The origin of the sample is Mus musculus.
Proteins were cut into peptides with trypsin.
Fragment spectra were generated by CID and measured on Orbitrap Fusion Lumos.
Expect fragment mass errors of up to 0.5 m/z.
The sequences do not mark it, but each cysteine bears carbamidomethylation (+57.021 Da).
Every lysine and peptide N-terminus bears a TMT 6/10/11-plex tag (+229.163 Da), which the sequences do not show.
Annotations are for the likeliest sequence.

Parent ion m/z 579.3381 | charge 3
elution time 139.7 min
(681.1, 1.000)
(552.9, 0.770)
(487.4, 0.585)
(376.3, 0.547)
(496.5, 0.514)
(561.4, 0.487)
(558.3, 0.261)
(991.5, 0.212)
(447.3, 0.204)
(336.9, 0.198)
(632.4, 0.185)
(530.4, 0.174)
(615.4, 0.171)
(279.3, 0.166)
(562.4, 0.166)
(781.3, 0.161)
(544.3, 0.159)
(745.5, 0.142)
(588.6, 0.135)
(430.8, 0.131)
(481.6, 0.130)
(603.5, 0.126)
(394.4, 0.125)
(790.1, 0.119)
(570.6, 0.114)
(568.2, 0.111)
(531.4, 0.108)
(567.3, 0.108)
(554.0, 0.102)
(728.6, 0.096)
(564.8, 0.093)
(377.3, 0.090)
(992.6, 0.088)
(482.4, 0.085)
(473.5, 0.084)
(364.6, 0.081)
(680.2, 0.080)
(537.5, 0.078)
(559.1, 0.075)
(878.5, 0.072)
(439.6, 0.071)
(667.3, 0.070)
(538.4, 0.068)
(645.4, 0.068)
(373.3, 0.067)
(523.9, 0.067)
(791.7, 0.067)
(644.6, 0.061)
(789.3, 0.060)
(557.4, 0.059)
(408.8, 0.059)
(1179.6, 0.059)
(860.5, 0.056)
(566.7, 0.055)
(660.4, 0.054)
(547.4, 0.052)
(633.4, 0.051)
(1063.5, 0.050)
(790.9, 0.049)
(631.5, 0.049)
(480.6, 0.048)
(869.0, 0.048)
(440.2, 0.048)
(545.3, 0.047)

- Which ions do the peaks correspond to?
  376.3 is y1+, 447.3 is y2+, 561.4 is y3+, 632.4 is y4+, 745.5 is y5+, 373.3 is y5++, 480.6 is y7++, 878.5 is b6+, 991.5 is b7+, 496.5 is b7++, 552.9 is b8++, 588.6 is b9++, 681.1 is b11++, 615.4 is y4-NH3+, 728.6 is y5-NH3+, 860.5 is b6-H2O+, 430.8 is b6-H2O++, 487.4 is a3+, 377.3 is y1+ M+1, 562.4 is y3+ M+1, 633.4 is y4+ M+1, 992.6 is b7+ M+1

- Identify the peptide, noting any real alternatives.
  TLAM(ox)DTILANAK
How sure: 0.99

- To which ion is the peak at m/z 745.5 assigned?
  The ion observed at m/z 745.5 is y5+. It represents the last 5 residues (LANAK), charge 1+.

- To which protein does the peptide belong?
  Glucosamine-6-phosphate deaminase 2 (Gnpda2, Q9CRC9), residues 161 to 172.

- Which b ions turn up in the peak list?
  b6, b7, b8, b9 and b11.

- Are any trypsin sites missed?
  No missed sites.